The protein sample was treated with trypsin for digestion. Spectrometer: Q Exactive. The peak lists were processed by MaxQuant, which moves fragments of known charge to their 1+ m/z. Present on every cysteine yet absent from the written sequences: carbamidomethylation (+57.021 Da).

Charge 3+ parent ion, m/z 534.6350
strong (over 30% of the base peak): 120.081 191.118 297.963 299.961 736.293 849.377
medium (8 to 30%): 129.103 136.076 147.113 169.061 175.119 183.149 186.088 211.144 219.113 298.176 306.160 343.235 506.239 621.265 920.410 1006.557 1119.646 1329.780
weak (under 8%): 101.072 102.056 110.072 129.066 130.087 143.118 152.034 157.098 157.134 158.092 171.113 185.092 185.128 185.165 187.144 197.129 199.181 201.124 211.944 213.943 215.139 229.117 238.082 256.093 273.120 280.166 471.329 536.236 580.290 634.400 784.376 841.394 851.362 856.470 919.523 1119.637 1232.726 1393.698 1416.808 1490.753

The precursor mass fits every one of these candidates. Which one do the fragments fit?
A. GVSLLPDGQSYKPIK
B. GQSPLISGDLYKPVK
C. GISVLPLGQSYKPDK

It's B: GQSPLISGDLYKPVK.

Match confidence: 99%
Peak identities:
- 101.072: Q immonium
- 129.103: y1-H2O
- 130.087: y1-NH3
- 136.076: Y immonium
- 147.113: y1
- 158.092: a2
- 169.061: b2-NH3
- 186.088: b2
- 256.093: b3-NH3
- 273.120: b3
- 343.235: y3
- 471.329: y4
- 919.523: y8
- 1006.557: y9
- 1119.637: y10
- 1232.726: y11
- 1329.780: y12
- 1416.808: y13